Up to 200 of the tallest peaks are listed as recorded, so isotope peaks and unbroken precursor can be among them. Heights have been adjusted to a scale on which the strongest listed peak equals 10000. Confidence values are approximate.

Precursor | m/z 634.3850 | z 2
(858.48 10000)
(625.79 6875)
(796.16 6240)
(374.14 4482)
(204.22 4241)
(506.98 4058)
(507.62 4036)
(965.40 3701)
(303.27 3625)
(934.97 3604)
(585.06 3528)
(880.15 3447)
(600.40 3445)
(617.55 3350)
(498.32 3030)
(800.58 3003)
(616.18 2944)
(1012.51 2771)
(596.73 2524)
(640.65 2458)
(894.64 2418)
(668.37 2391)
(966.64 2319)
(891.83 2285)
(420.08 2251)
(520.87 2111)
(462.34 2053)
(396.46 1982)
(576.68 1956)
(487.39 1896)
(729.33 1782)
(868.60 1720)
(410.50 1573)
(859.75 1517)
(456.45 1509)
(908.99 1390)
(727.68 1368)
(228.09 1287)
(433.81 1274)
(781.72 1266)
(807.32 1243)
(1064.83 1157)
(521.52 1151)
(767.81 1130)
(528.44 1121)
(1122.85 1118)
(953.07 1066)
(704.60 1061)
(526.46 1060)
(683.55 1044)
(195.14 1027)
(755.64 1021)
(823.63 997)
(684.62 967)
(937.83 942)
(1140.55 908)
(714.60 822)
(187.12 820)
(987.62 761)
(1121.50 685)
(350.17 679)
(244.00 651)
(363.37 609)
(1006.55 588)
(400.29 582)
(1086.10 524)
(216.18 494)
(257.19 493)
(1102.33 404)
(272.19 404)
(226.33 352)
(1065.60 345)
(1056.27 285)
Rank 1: no confident match

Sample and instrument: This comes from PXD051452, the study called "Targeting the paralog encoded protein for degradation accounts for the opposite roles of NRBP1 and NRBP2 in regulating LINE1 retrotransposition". Biological source: Homo sapiens. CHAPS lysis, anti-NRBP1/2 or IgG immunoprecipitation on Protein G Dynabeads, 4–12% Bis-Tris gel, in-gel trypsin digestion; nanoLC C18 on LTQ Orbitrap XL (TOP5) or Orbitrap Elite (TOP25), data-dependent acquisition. Sample conditions: strain: MCF-7; material: cells; extract: immunoprecipitate, in-gel trypsin digest. The enzyme used for digestion was trypsin. Fragment tolerance: 0.5 m/z.